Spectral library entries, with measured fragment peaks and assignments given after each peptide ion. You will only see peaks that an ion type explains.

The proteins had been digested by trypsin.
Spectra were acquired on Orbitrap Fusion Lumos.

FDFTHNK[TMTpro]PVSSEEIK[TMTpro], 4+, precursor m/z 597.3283
120.080	14.1 <Imm-F>
197.128	8.1 <PV internal>
217.082	2.9 <SE internal>
235.108	4.3 <a2>
259.091	3.3 <EE internal>
263.101	3.9 <b2>
282.705	6.1 <y2^2>
305.214	19.0 <cleaved tag>
346.122	2.4 <SEE internal>
451.319	100.0 <y1>
547.352	5.5 <NK[TMTpro] internal>
564.404	28.8 <y2>
588.812	5.3 <b7-18^2>
620.282	4.9 <a5>
629.276	3.7 <PVSSEE internal>
648.276	4.2 <b5>
675.435	3.6 <y3-18>
684.410	2.9 <HNK[TMTpro] internal>
693.445	10.7 <y3>
695.873	10.9 <b9^2>
730.384	4.2 <b10-18^2>
739.393	3.0 <b10^2>
762.316	5.2 <b6>
773.898	2.7 <b11-18^2>
774.403	2.9 <b11-18^2 iso1>
838.423	5.2 <b12-18^2>
847.425	6.9 <b12^2>
911.948	5.1 <b13^2>
912.453	7.1 <b13^2 iso1>
1194.620	3.5 <b7>
How sure: 99%

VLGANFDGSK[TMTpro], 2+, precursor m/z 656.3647
213.160	14.8 <b2>
234.124	7.4 <NF-28 internal>
242.150	6.9 <LGA internal>
243.109	11.3 <GAN internal>
262.118	6.8 <NF internal>
270.181	43.3 <b3>
305.214	24.0 <cleaved tag>
356.193	5.0 <LGAN internal>
377.146	5.5 <NFD internal>
390.177	5.8 <GANF internal>
438.234	8.5 <b5-17>
451.320	55.8 <y1>
538.352	25.8 <y2>
577.361	4.4 <y3-18>
595.373	100.0 <y3>
692.388	10.3 <y4-18>
710.400	94.4 <y4>
857.466	39.2 <y5>
954.488	4.4 <y6-17>
971.507	21.6 <y6>
1042.558	4.2 <y7>
1099.573	11.6 <y8>
How sure: 99%

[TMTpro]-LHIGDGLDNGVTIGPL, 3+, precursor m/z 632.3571
155.081	26.2 <GP internal>
229.154	75.6 <y2>
278.182	12.4 <b2^2>
286.175	28.8 <y3>
305.213	10.0 <cleaved tag>
418.297	26.1 <b1>
420.749	8.9 <b5^2>
449.259	39.3 <b6^2>
505.800	18.6 <b7^2>
555.357	32.6 <b2>
563.315	65.1 <b8^2>
620.336	31.0 <b9^2>
639.841	12.9 <b10-18^2>
640.339	23.2 <b10-17^2>
648.845	100.0 <b10^2>
668.438	27.5 <b3>
739.900	25.0 <b12-18^2>
748.905	8.1 <b12^2>
840.486	7.4 <b5>
897.505	11.0 <b6>
How sure: 99%

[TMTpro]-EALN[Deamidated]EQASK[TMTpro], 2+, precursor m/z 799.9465
305.214	20.3 <cleaved tag>
434.255	15.4 <b1>
451.319	100.0 <y1>
505.293	12.0 <b2>
538.356	10.0 <y2>
618.375	9.8 <b3>
733.404	10.9 <b4>
862.453	8.3 <b5>
866.497	13.6 <y5>
981.515	9.6 <y6>
990.523	7.8 <b6>
How sure: 99%